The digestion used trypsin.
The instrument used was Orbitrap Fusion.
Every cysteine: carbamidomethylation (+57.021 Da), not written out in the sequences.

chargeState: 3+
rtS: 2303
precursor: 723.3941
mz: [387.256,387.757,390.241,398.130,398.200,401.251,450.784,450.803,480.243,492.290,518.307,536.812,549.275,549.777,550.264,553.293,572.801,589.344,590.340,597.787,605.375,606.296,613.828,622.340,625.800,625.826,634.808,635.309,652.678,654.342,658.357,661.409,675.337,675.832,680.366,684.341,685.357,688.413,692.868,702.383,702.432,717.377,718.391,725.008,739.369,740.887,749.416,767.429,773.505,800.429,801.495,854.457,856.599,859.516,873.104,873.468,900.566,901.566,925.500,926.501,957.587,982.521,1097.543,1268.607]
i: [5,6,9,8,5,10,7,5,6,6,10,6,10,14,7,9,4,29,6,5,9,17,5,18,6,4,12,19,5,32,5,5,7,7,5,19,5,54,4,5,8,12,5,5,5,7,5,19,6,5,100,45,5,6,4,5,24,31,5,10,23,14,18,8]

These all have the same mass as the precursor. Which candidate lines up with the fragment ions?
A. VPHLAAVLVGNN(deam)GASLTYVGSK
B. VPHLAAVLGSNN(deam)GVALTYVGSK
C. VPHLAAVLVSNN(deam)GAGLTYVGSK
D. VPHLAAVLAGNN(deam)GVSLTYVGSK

Candidate A. Series b and y, matched ions: 22 for A, 11 for B, 15 for C and 12 for D.

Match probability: 98%
Peak labels:
553.29: y5
654.34: y6
767.43: y7
854.46: y8
925.50: y9
982.52: y10
1097.54: y11
549.28: y11^2
606.30: y12^2
1268.61: y13
634.81: y13^2
684.34: y14^2
740.89: y15^2
518.31: b5
589.34: b6
688.41: b7
801.50: b8
401.25: b8^2
900.57: b9
450.78: b9^2
957.59: b10
622.34: b13^2
749.42: y7-H2O
597.79: y12-NH3^2
625.80: y13-H2O^2
675.34: y14-H2O^2
675.83: y14-NH3^2
613.83: b13-NH3^2
692.87: b15-NH3^2
773.51: a8